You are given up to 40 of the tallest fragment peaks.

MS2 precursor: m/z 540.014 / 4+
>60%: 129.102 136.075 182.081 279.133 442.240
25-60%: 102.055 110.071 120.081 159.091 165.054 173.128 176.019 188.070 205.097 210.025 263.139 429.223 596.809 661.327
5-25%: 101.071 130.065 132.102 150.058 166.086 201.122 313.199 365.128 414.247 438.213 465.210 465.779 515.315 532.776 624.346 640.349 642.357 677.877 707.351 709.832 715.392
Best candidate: RGVEVTVGHEQEEGGKWPY (99%)
PTMs: none; Calculated mass: 2156.0287 Da; Explained intensity: 58%; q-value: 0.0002; Taxon: Homo sapiens
Peak assignments: 182.081 = y1 +Y, 279.133 = y2 +P, 465.210 = y3 +W, 707.351 = y6 +GGK, 313.199 = b3 +RGV, 442.240 = b4 +E, 642.357 = b6 +VT, 532.776 = b10++, 596.809 = b11++ +Q, 661.327 = b12++ +E, 624.346 = b6-H2O, 414.247 = a4, 173.128 = int VT-CO, 201.122 = int VT, 429.223 = int GGKW, 101.071 = Q immonium, 102.055 = E immonium, 110.071 = H immonium, 136.075 = Y immonium, 159.091 = W immonium

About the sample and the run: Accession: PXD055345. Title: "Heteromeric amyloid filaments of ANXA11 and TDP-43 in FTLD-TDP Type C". The origin of the sample is Homo sapiens. Sample conditions: material: prefrontal cortex, sarkosyl-insoluble filament extract; clinical group: FTLD-TDP type C; extract: sarkosyl-insoluble, chymotrypsin digest; fraction: 3. Protein digestion was performed with chymotrypsin. Measured on Q Exactive Plus (HCD).